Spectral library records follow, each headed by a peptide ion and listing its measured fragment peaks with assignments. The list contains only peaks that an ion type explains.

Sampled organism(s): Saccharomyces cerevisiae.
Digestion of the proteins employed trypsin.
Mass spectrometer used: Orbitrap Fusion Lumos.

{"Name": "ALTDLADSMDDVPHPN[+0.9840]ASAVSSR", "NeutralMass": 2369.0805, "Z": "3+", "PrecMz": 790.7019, "ions": [[157.13, 299, "a2"], [175.12, 57, "y1"], [185.13, 181, "b2"], [217.08, 162, "int TD"], [235.12, 139, "int PH"], [286.18, 86, "b3"], [300.16, 60, "int DLA"], [330.17, 171, "int LTD"], [383.19, 144, "b4-H2O"], [401.20, 311, "b4"], [486.29, 109, "a5"], [496.28, 89, "b5-H2O"], [513.75, 89, "y10^2"], [514.29, 138, "b5"], [562.28, 267, "y11^2"], [567.31, 52, "b6-H2O"], [585.32, 80, "b6"], [611.81, 181, "y12^2"], [669.33, 93, "y13^2"], [677.36, 204, "y7"], [726.84, 126, "y14^2"], [727.34, 134, "y14^2 isotope"], [784.70, 92, "parent-H2O^3"], [792.36, 146, "y15^2"], [792.86, 201, "y15^2 isotope"], [835.88, 461, "y16^2"], [884.38, 58, "y17-H2O^2"], [889.44, 734, "y9"], [893.39, 833, "y17^2"], [919.90, 77, "y18-H2O^2"], [928.91, 1000, "y18^2"], [985.45, 219, "y19^2"], [1026.50, 53, "y10"], [1042.96, 284, "y20^2"], [1093.49, 316, "y21^2"], [1123.55, 565, "y11"]]}
Match confidence: 98%